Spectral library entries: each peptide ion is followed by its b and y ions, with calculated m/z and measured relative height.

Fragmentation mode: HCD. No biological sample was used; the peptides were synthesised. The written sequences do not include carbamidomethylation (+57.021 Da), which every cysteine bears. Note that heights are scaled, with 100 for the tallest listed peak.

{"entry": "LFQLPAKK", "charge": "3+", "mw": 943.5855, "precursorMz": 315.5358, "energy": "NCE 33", "mz": [147.113, 222.152, 261.160, 275.208, 346.245, 389.218, 443.298, 556.382, 684.440], "intensity": [34, 15, 8, 48, 26, 7, 100, 28, 3], "ann": ["y(1)", "y(4)^2", "b(2)", "y(2)", "y(3)", "b(3)", "y(4)", "y(5)", "y(6)"]}

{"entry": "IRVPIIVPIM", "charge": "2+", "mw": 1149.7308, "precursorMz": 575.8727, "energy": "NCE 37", "mz": [150.058, 263.142, 270.192, 346.745, 360.195, 369.261, 396.279, 444.805, 459.264, 466.314, 579.398, 692.482, 791.550, 1001.687], "intensity": [10, 12, 5, 3, 34, 5, 3, 1, 2, 1, 28, 82, 100, 5], "ann": ["y(1)", "y(2)", "b(2)", "b(6)^2", "y(3)", "b(3)", "b(7)^2", "b(8)^2", "y(4)", "b(4)", "b(5)", "b(6)", "b(7)", "b(9)"]}

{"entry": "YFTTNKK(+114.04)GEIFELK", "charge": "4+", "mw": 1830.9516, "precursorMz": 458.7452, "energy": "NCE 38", "mz": [147.113, 260.197, 268.658, 311.139, 389.239, 412.187, 474.265, 536.308, 539.301, 603.348, 649.392, 660.370, 710.893, 755.372, 761.417, 778.435, 835.456, 1077.594, 1205.689], "intensity": [75, 100, 3, 24, 28, 5, 2, 68, 4, 11, 14, 7, 5, 4, 6, 5, 29, 6, 3], "ann": ["y(1)", "y(2)", "y(4)^2", "b(2)", "y(3)", "b(3)", "y(11)^3", "y(4)", "y(8)^2", "y(9)^2", "y(5)", "y(10)^2", "y(11)^2", "b(6)", "y(12)^2", "y(6)", "y(7)", "y(8)", "y(9)"]}

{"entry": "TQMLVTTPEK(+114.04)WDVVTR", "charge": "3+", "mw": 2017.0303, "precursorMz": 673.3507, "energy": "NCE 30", "mz": [175.119, 230.114, 276.167, 361.154, 375.235, 474.238, 474.303, 509.277, 573.307, 573.799, 589.330, 622.325, 672.849, 674.354, 723.373, 772.907, 775.410, 829.449, 894.969, 1017.548, 1146.590, 1243.643, 1344.691, 1445.738, 1544.807], "intensity": [4, 70, 6, 22, 8, 6, 12, 8, 3, 1, 18, 100, 24, 5, 8, 13, 26, 8, 10, 7, 3, 36, 7, 8, 2], "ann": ["y(1)", "b(2)", "y(2)", "b(3)", "y(3)", "b(4)", "y(4)", "y(7)^2", "b(5)", "y(8)^2", "y(5)", "y(9)^2", "y(10)^2", "b(6)", "y(11)^2", "y(12)^2", "y(6)", "y(13)^2", "y(14)^2", "y(7)", "y(8)", "y(9)", "y(10)", "y(11)", "y(12)"]}

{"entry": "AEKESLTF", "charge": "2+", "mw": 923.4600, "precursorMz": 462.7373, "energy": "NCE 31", "mz": [166.086, 201.087, 267.134, 329.182, 380.198, 545.257, 658.341, 724.388, 759.388, 853.430], "intensity": [100, 13, 42, 3, 5, 13, 19, 18, 7, 3], "ann": ["y(1)", "b(2)", "y(2)", "b(3)", "b(7)^2", "b(5)", "b(6)", "y(6)", "b(7)", "y(7)"]}

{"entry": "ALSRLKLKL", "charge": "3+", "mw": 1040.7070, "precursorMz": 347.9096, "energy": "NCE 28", "mz": [132.102, 185.128, 260.197, 428.262, 429.300, 455.813, 485.842, 501.376, 614.460, 669.441, 782.525, 857.593], "intensity": [4, 5, 13, 1, 100, 3, 53, 2, 1, 3, 3, 2], "ann": ["y(1)", "b(2)", "y(2)", "b(4)", "y(7)^2", "b(8)^2", "y(8)^2", "y(4)", "y(5)", "b(6)", "b(7)", "y(7)"]}

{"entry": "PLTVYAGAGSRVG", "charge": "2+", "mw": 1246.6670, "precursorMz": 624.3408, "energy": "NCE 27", "mz": [175.108, 211.144, 312.192, 331.209, 411.260, 418.241, 419.214, 475.262, 537.291, 574.324, 586.825, 603.321, 645.361, 674.358, 702.382, 773.419, 837.421, 936.490, 1037.537, 1150.621], "intensity": [1, 51, 51, 2, 25, 4, 2, 20, 13, 15, 11, 71, 11, 71, 2, 3, 100, 32, 71, 12], "ann": ["y(2)", "b(2)", "b(3)", "y(3)", "b(4)", "y(4)", "y(9)^2", "y(5)", "b(11)^2", "b(5)", "b(12)^2", "y(7)", "b(6)", "y(8)", "b(7)", "b(8)", "y(9)", "y(10)", "y(11)", "y(12)"]}